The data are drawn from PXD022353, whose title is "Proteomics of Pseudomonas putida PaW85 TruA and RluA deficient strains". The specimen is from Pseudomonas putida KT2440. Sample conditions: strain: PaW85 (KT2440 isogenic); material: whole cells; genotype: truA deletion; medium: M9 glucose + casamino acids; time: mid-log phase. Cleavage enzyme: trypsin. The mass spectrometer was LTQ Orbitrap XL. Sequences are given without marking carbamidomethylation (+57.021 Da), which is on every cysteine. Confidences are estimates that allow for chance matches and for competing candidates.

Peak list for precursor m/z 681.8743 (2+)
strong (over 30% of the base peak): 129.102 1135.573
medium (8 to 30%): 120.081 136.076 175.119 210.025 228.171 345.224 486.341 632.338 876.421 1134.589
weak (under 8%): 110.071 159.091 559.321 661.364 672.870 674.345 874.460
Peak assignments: 175.119: y1 +R, 345.224: y3 +GI, 559.321: y5 +VN[+0.9840], 674.345: y6 +D, 874.460: y8 +TV, 1135.573: y11 +GGF, 632.338: y12 2+ +K, 228.171: b2 +VK, 672.870: precursor-H2O 2+, 120.081: F immonium
Peptide candidates: {"VKGGFTVDVN[+0.9840]GIR": "98%"}
Modifications: deamidation on N10 | Share of listed intensity explained: 49% | Backbone bonds with an ion: 7 of 12 | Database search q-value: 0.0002 | From protein: 30S ribosomal protein S1 (rpsA, Q88M03) | Residues: 134-146 | Species: Pseudomonas putida